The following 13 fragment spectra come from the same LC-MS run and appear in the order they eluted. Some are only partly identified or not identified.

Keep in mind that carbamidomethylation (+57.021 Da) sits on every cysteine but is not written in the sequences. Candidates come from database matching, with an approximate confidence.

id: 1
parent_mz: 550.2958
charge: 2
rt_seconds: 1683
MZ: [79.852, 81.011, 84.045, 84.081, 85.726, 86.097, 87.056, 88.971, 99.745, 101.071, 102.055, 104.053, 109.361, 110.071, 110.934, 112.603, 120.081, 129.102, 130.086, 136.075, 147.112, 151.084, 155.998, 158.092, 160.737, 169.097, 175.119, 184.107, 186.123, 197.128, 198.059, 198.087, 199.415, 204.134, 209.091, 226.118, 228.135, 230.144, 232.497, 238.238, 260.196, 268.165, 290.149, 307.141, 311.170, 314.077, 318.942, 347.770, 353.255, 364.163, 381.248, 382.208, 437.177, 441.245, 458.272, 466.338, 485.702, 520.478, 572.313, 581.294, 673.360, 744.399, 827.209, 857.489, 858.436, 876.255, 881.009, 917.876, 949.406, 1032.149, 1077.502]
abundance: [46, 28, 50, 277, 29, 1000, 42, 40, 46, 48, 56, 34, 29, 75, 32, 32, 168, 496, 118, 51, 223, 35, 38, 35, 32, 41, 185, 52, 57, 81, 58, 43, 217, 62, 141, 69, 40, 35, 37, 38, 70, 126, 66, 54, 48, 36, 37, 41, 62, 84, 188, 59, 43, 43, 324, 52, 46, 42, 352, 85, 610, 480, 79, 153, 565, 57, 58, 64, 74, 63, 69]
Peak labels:
  175.119 y(1)
  458.272 y(4)
  572.313 y(5)
  673.360 y(6)
  744.399 y(7)
  858.436 y(8)
  158.092 y(1)-NH3
  441.245 y(4)-NH3
  101.071 a(2)
  228.135 int(LN)
  86.097 imm(L/I)
  87.056 imm(N)
Suggested sequence: AGLNATNPSVR
Chance of being right: 0.99
Calculated mass: 1098.5782 Da | Bonds covered: 6 of 10

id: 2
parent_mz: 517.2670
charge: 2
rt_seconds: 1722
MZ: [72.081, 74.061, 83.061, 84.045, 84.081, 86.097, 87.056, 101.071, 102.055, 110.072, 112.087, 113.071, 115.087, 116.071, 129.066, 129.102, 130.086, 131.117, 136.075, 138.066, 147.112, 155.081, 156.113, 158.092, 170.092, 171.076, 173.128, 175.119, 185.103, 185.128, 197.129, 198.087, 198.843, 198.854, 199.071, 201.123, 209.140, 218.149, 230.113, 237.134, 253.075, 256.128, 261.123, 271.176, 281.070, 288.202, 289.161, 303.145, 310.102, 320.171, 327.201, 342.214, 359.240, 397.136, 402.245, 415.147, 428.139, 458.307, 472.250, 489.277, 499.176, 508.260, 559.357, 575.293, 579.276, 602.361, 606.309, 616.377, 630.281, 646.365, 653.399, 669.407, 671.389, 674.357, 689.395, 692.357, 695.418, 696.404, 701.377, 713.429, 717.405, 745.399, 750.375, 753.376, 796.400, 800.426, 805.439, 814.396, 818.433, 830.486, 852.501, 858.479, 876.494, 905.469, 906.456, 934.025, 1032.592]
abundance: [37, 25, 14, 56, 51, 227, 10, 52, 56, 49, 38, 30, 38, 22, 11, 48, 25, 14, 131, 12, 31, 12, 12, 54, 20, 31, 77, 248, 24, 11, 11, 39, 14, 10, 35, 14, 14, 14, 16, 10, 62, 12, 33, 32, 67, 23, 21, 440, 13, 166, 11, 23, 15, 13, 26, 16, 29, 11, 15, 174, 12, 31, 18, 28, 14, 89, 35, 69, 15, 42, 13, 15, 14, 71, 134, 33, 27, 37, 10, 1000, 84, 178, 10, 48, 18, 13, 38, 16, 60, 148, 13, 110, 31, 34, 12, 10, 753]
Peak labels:
  175.119 y(1)
  289.161 y(2)
  402.245 y(3)
  489.277 y(4)
  602.361 y(5)
  689.395 y(6)
  818.433 y(7)
  905.469 y(8)
  158.092 y(1)-NH3
  472.250 y(4)-NH3
  800.426 y(7)-H2O
  198.087 b(2)-H2O
  199.071 b(2)-NH3
  415.147 b(4)-NH3
  101.071 a(1)
  508.260 precursor-H2O++
  84.045 imm(E-H2O)
  86.097 imm(L/I)
  87.056 imm(N)
  102.055 imm(E)
  112.087 imm(R-NH3)
Suggested sequence: QSESLSINR
Chance of being right: 0.99
Calculated mass: 1032.5200 Da | Bonds covered: 8 of 8
Looks chimeric with: YRPGTVALR [z=2] - y(2) 288.202, b(2) 320.171, y(3) 359.240, y(4) 458.307, y(5) 559.357, b(5) 575.293, y(6) 616.377, b(6) 674.357, y(7) 713.429, b(7) 745.399, b(8) 858.479

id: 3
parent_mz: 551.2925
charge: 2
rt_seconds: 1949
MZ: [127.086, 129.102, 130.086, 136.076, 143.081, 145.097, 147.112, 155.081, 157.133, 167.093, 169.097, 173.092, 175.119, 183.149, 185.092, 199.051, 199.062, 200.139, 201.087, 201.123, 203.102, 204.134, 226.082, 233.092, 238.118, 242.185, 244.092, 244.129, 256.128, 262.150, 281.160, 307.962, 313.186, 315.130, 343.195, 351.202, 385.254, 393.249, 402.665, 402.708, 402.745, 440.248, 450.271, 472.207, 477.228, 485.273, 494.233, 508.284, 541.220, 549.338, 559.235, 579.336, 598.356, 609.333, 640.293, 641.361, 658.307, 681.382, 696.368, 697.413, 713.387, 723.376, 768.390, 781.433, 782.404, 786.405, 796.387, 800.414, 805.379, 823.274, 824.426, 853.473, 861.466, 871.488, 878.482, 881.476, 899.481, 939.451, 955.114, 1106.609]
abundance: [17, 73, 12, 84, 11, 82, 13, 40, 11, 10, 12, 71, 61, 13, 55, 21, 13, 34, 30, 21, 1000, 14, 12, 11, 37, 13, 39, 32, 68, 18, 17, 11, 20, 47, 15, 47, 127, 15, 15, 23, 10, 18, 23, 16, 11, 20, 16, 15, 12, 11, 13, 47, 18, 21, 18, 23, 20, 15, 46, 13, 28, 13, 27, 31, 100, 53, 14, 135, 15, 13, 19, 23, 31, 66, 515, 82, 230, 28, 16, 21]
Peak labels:
  203.102 y(2)
  242.185 b(2)
  598.356 b(6)
  713.387 b(7)
  800.414 b(8)
  899.481 b(9)
  185.092 y(2)-H2O
  782.404 b(8)-H2O
  881.476 b(9)-H2O
  871.488 a(9)
  173.092 int(EA-CO)
  201.087 int(EA)
Suggested sequence: IKGVEADSVPS
Chance of being right: 0.99
Calculated mass: 1100.5714 Da | Bonds covered: 5 of 10
Looks chimeric with: YDQSTYIGR [z=2] - y(1) 175.119, y(4) 508.284, y(5) 609.333, y(6) 696.368, y(7) 824.426, y(8) 939.451

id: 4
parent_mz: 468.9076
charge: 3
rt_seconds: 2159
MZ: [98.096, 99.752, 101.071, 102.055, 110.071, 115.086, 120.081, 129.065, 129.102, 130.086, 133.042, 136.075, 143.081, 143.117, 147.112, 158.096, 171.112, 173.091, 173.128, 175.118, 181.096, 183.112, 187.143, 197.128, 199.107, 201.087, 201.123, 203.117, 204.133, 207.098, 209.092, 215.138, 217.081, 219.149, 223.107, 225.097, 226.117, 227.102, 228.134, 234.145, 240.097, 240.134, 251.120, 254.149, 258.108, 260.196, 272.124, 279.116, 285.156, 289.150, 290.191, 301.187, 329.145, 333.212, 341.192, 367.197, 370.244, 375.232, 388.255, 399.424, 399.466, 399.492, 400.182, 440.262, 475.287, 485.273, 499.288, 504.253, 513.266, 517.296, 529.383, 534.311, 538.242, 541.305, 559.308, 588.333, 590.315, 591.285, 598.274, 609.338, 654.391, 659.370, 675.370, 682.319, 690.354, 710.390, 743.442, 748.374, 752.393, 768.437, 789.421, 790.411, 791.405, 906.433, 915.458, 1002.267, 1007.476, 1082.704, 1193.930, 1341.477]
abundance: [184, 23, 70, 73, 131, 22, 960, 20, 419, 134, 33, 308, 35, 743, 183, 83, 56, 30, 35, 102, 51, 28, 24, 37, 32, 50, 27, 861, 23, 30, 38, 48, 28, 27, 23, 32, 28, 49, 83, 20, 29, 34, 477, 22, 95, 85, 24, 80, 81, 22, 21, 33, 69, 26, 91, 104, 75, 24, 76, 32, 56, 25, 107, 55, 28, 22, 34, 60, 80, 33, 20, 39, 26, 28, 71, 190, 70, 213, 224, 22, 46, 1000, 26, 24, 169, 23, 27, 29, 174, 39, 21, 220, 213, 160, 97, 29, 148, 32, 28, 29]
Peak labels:
  147.112 y(1)
  367.197 y(3)
  1007.476 y(9)
  171.112 b(2)
  285.156 b(3)
  129.102 y(1)-H2O
  130.086 y(1)-NH3
  538.242 y(5)-NH3
  143.117 a(2)
  110.071 imm(H)
  136.075 imm(Y)
Suggested sequence: GLNLISDHSTGYK
Chance of being right: 0.90
Calculated mass: 1403.7045 Da | Bonds covered: 5 of 12
Looks chimeric with: FMAAEQLK [z=2] - y(2) 260.196, b(2) 279.116, y(3) 388.255, y(4) 517.296, y(5) 588.333, y(6) 659.370, y(7) 790.411

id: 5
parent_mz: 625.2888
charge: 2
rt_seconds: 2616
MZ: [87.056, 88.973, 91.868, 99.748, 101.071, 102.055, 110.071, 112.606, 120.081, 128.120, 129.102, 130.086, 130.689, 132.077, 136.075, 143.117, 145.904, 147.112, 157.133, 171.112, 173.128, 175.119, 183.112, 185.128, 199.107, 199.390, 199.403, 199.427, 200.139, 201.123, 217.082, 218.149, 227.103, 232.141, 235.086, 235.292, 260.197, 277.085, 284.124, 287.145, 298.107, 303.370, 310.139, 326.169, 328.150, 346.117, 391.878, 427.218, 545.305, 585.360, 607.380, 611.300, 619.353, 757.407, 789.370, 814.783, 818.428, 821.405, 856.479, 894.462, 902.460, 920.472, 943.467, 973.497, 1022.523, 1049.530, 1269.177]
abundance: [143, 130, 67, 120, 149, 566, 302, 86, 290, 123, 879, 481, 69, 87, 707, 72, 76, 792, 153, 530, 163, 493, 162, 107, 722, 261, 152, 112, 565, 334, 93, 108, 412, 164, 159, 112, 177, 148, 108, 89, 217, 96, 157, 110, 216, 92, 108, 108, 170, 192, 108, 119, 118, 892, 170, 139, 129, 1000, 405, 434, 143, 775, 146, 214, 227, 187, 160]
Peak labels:
  175.119 y(1)
  232.141 y(2)
  545.305 y(5)
  789.370 y(7)
  902.460 y(8)
  973.497 y(9)
  277.085 b(2)
  284.124 b(3)-CH4SO
  102.055 imm(E)
Suggested sequence: M[Oxidation]EAIEDVVDGR
Chance of being right: 0.90
Calculated mass: 1248.5656 Da | Bonds covered: 6 of 10

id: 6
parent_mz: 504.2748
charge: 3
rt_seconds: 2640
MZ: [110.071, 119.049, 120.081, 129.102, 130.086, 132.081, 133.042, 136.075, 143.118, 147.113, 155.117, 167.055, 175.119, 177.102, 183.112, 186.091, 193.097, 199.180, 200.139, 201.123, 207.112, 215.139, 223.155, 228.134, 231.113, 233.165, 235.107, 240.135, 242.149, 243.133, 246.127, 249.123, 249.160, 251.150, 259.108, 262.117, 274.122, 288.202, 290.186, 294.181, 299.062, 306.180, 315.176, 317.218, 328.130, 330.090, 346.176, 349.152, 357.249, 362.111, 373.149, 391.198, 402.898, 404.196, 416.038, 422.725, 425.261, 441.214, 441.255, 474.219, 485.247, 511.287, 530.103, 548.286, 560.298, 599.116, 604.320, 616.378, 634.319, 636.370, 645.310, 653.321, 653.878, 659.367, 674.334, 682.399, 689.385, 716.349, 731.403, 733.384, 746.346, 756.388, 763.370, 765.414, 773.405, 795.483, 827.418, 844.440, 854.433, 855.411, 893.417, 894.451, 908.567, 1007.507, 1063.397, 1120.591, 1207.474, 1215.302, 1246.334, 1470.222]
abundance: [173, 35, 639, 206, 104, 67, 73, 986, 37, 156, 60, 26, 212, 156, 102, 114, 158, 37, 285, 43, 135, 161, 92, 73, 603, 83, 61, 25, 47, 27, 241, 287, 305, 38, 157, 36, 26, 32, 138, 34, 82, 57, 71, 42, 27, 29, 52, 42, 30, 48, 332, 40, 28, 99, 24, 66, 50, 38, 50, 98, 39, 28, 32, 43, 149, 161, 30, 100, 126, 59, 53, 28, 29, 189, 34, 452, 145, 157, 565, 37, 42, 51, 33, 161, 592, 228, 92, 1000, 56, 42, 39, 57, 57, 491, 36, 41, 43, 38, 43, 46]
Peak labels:
  175.119 y(1)
  288.202 y(2)
  425.261 y(3)
  682.399 y(6)
  795.483 y(7)
  908.567 y(8)
  242.149 b(2)
  110.071 imm(H)
  133.042 imm(C(cam))
Suggested sequence: LQSNCIIGTVHIR
Chance of being right: 0.90
Calculated mass: 1509.8086 Da | Bonds covered: 7 of 12
Looks chimeric with: EFNLYANVRPCK [z=3] - y(1) 147.113, y(3) 404.196, y(4) 560.298, y(5) 659.367, y(6) 773.405, y(7) 844.440, y(8) 1007.507, y(9) 1120.591

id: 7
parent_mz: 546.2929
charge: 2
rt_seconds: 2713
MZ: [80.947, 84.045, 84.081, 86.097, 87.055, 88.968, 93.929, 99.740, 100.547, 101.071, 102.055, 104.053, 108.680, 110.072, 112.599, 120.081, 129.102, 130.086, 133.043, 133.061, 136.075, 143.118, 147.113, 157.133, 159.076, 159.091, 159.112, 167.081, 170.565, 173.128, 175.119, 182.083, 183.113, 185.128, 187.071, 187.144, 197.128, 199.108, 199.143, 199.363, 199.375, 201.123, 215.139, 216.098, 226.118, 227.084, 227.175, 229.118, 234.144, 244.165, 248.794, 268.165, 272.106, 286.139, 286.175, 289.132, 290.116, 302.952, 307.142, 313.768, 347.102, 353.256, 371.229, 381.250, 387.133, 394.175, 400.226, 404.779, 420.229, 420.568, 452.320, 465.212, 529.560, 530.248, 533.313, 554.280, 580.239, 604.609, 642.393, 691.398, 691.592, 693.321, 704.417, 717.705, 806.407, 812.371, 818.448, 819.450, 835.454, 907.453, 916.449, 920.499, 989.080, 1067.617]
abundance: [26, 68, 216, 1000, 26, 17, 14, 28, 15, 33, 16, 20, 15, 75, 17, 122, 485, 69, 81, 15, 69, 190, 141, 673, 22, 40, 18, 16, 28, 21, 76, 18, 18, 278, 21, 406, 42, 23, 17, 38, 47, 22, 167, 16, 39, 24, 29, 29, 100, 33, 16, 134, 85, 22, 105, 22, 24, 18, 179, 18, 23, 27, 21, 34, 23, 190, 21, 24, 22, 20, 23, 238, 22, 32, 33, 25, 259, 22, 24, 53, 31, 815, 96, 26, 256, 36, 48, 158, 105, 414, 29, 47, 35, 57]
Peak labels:
  147.113 y(1)
  234.144 y(2)
  394.175 y(3)
  465.212 y(4)
  580.239 y(5)
  693.321 y(6)
  806.407 y(7)
  907.453 y(8)
  185.128 b(2)
  286.175 b(3)
  129.102 y(1)-H2O
  130.086 y(1)-NH3
  268.165 b(3)-H2O
  381.250 b(4)-H2O
  157.133 a(2)
  159.076 int(DA-CO)
  187.071 int(DA)
  187.144 int(IT-CO)
  197.128 int(IT-H2O)
  201.123 int(LD-CO)
  215.139 int(IT)
  227.175 int(LL)
  229.118 int(LD)
  347.102 int(DAC)
  84.081 imm(K-NH3)
  86.097 imm(L/I)
  133.043 imm(C(cam))
Suggested sequence: AITLLDACSK
Chance of being right: 0.99
Calculated mass: 1090.5692 Da | Bonds covered: 8 of 9

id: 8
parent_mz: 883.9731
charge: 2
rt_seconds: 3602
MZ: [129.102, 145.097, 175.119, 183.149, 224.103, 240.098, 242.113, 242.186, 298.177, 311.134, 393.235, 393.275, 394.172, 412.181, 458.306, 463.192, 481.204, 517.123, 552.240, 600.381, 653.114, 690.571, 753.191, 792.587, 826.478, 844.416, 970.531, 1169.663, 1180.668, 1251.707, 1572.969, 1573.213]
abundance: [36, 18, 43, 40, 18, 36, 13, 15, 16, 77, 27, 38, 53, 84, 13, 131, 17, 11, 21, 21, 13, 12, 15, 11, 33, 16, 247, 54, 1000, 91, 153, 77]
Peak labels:
  175.119 y(1)
  458.306 y(4)
  600.381 y(6)
  826.478 y(8)
  970.531 y(10)
  1180.668 y(12)
  1251.707 y(13)
  240.098 b(2)-NH3
  311.134 b(3)-NH3
  412.181 b(4)-NH3
  224.103 int(SGP-H2O)
  242.113 int(SGP)
  298.177 int(PIS)
Suggested sequence: QQATSAPISGPEAAALVR
Chance of being right: 0.90
Calculated mass: 1765.9323 Da | Bonds covered: 7 of 17

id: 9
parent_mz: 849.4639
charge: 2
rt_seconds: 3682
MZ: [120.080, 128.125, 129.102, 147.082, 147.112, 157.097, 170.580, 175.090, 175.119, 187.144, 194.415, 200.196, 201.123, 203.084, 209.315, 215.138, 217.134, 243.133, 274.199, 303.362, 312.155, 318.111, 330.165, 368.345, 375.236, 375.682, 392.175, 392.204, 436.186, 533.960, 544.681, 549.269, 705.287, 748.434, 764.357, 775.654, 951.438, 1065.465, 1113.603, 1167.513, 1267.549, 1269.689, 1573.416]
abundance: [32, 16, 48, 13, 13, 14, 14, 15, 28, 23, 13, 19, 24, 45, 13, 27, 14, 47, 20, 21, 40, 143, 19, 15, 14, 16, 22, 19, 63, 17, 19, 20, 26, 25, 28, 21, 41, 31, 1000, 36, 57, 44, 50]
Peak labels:
  175.119 y(1)
  375.236 y(3)
  748.434 y(6)
  1113.603 y(10)
  1269.689 y(12)
  243.133 b(2)
  330.165 b(3)
  312.155 b(3)-H2O
  215.138 a(2)
  129.102 int(VG-CO)
  157.097 int(VG)
  201.123 int(SI)
Suggested sequence: LESVGVPGPNPLYSIR
Chance of being right: 0.90
Calculated mass: 1696.9148 Da | Bonds covered: 7 of 15
Looks chimeric with: MADLTTDWSQLCEK [z=2] - y(1) 147.112, b(2) 203.084, b(3) 318.111, y(3) 436.186, y(4) 549.269, y(6) 764.357, y(8) 1065.465

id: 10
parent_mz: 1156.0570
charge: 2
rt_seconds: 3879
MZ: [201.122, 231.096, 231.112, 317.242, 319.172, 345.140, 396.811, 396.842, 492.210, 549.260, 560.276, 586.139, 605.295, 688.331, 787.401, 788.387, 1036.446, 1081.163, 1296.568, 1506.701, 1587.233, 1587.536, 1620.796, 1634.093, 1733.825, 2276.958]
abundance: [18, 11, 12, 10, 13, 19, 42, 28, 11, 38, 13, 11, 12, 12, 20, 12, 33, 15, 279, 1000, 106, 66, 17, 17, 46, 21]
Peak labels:
  319.172 y(3)
  549.260 y(5)
  1036.446 y(10)
  1296.568 y(12)
  1506.701 y(14)
  1733.825 y(16)
  201.122 b(2)
  787.401 b(7)-H2O
  231.096 int(TE)
  345.140 int(TEN)
  492.210 int(FTEN)
Suggested sequence: VTFTENLPLPYSEAAETESGR
Chance of being right: 0.90
Calculated mass: 2310.1016 Da | Bonds covered: 7 of 20

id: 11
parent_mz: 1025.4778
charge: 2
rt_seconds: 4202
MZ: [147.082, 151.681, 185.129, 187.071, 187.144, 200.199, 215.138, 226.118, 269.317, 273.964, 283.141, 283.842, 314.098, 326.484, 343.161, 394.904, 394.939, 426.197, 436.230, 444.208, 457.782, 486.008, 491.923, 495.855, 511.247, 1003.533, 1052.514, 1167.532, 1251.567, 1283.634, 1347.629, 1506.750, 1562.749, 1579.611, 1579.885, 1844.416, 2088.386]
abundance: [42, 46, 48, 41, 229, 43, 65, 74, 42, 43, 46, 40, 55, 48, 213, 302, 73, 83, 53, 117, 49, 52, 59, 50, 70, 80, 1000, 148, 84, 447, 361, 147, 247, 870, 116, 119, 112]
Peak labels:
  436.230 y(3)
  1052.514 y(8)
  1167.532 y(9)
  1562.749 y(13)
  314.098 b(3)-H2O
  283.141 int(GPQ)
  343.161 int(EGVG)
Suggested sequence: DSEGVGPQIDPENYIFNR
Chance of being right: 0.60

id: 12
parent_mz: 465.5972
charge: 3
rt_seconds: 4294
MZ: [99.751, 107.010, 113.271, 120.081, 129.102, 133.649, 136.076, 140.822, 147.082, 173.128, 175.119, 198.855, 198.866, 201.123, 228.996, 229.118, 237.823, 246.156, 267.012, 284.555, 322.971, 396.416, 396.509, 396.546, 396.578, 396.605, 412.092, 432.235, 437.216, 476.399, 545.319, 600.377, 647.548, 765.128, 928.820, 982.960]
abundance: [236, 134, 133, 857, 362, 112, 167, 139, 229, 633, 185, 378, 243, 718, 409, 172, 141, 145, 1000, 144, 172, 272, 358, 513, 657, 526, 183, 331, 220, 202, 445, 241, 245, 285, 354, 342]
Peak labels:
  175.119 y(1)
  246.156 y(2)
  432.235 y(3)
  545.319 y(4)
  229.118 b(2)
  201.123 a(2)
Suggested sequence: DLPPVAGSIIWAR
Chance of being right: 0.90
Calculated mass: 1393.7718 Da | Bonds covered: 5 of 12

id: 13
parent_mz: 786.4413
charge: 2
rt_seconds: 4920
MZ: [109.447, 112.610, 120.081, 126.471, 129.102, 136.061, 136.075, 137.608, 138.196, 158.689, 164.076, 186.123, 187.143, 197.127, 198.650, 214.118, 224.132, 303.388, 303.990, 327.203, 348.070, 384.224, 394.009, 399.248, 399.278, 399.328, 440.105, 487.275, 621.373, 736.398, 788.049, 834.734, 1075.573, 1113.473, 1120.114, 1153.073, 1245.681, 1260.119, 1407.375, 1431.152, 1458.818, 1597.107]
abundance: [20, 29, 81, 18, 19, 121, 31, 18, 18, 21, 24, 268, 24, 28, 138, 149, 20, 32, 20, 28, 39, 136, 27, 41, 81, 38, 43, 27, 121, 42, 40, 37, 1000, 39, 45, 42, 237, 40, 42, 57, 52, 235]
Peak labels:
  621.373 y(5)
  736.398 y(6)
  1075.573 y(9)
  1245.681 y(11)
  214.118 b(2)
  327.203 b(3)
  384.224 b(4)
  186.123 a(2)
  120.081 imm(F)
Suggested sequence: NVIGIPLEDLVSFR
Chance of being right: 0.90
Calculated mass: 1570.8719 Da | Bonds covered: 6 of 13

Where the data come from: The material is from Schistosoma mansoni. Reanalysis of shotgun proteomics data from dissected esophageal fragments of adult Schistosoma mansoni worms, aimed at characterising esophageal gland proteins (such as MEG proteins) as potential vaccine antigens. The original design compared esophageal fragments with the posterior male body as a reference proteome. Experimental condition: material: esophageal fragment of adult worm; time: adult, 45 days after mouse infection. Protease used: trypsin. The measurements were made on Q Exactive HF.